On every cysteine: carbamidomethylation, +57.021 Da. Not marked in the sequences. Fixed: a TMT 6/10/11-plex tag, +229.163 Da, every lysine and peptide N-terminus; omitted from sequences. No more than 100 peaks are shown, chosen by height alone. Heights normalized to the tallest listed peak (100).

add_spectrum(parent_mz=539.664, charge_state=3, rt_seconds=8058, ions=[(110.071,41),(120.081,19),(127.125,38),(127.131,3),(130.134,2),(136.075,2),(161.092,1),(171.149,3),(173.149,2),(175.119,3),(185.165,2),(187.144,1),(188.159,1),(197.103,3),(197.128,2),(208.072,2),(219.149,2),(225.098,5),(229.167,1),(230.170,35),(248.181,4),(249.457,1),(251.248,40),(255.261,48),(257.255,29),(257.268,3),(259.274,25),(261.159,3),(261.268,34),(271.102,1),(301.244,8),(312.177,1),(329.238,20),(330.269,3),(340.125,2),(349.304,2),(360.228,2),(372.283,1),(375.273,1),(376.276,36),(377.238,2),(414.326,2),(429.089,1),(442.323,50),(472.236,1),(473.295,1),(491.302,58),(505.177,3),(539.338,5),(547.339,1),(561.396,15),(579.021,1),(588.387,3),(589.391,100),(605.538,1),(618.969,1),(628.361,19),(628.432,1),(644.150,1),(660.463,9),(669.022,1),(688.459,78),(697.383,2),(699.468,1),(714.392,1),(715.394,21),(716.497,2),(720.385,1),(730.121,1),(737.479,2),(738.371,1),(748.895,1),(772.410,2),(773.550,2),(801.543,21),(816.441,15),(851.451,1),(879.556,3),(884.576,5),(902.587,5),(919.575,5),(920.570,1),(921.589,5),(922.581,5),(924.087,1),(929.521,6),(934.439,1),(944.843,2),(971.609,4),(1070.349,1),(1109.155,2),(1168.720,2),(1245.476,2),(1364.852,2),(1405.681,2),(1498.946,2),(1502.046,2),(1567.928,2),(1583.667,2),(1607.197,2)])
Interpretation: VLFVLTSHDK
Match probability: 0.99
Not ruled out: none found
Mods: only the fixed ones; Elemental formula: C70[13C]8H127N15[15N]2O19; Monoisotopic mass: 1615.9703 Da; Matched intensity: 68%; Cleavages seen: 9 of 9; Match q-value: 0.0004; Source protein: DJ-1/PfpI domain-containing protein (MGAL_10B009790, A0A8B6DHR2); Species: Mytilus galloprovincialis; Order not shown by the fragments: none
Identified fragments: immonium H = 110.071; immonium F = 120.081; reporter ion = 127.125; reporter ion = 127.131; reporter ion = 130.134; internal SH-CO = 197.103; internal SH = 225.098; tag ion = 230.170; internal LF = 261.159; a1+ = 301.244; b1+ = 329.238; internal SHD = 340.125; internal LFV = 360.228; y1+ = 376.276; a2+ = 414.326; b2+ = 442.323; y2-H2O+ = 473.295; y2+ = 491.302; a3+ = 561.396; b3+ = 589.391; y3+ = 628.361; a4+ = 660.463; b4+ = 688.459; y4-H2O+ = 697.383; y4+ = 715.394; a5+ = 773.550; b5+ = 801.543; y5+ = 816.441; b6-H2O+ = 884.576; b6+ = 902.587; y6+ = 929.521; b7-H2O+ = 971.609

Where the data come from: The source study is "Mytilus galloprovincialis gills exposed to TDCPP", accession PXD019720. Sample from Mytilus galloprovincialis. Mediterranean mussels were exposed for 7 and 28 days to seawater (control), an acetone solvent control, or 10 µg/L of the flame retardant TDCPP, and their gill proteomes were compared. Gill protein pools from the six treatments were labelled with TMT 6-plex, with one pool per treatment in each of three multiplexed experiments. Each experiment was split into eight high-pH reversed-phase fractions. Sample conditions: run type: fraction series; material: gills; mixed conditions: control, solvent control (acetone) and TDCPP 10 µg/L at 7 and 28 days; extract: high pH reversed-phase peptide fraction; fraction: fraction 8. Digest: trypsin. Data were collected on LTQ Orbitrap Elite.